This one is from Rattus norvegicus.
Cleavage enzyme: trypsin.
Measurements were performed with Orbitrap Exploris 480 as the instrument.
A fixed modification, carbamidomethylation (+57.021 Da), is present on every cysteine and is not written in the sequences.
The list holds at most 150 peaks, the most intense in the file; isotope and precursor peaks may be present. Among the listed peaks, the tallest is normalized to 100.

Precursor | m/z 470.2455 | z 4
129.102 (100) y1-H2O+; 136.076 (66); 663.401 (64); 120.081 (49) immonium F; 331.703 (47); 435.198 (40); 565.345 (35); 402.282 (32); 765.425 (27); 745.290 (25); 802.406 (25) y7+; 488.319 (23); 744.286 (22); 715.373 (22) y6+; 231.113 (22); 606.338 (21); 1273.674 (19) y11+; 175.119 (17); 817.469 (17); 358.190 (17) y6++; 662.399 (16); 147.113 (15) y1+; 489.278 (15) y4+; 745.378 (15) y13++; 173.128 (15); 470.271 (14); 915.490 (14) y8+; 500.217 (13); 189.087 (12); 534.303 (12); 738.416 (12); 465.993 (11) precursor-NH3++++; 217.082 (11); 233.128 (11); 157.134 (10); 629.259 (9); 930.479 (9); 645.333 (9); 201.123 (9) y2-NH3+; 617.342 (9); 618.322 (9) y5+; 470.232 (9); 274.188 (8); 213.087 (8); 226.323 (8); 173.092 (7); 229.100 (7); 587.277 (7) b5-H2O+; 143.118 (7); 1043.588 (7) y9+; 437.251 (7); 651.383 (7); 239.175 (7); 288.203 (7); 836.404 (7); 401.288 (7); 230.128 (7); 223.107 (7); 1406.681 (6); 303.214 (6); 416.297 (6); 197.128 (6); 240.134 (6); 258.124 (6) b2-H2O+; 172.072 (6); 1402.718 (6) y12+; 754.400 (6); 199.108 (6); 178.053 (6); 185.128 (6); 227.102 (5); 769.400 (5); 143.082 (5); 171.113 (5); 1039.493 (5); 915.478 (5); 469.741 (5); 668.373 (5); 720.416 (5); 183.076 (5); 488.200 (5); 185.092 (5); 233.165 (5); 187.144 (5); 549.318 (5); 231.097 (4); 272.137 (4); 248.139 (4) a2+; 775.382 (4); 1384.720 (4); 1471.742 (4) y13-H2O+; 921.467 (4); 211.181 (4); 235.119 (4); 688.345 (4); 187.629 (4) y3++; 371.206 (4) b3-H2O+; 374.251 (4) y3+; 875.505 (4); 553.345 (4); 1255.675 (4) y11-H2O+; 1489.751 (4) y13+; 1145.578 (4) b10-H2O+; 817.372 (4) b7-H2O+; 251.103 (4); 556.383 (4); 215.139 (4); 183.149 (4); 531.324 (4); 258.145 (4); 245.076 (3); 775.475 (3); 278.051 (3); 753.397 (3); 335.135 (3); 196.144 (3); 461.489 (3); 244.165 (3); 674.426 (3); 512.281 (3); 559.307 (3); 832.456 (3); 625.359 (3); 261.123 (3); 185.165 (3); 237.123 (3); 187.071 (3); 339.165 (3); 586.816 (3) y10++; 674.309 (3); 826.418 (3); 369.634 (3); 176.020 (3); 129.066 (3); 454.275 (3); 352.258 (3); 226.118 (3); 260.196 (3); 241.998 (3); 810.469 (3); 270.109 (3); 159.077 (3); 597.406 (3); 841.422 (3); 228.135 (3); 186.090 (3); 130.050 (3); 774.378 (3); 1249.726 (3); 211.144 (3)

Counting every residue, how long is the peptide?
Its length is 16 residues.

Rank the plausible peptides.
QFLSETEKLSPEDRAK, firm

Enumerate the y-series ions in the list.
y1, y3, y4, y5, y6, y7, y8, y9, y10, y11, y12 and y13.

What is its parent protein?
Ubiquitin carboxyl-terminal hydrolase isozyme L1 (Uchl1, Q00981), residues 116 to 131.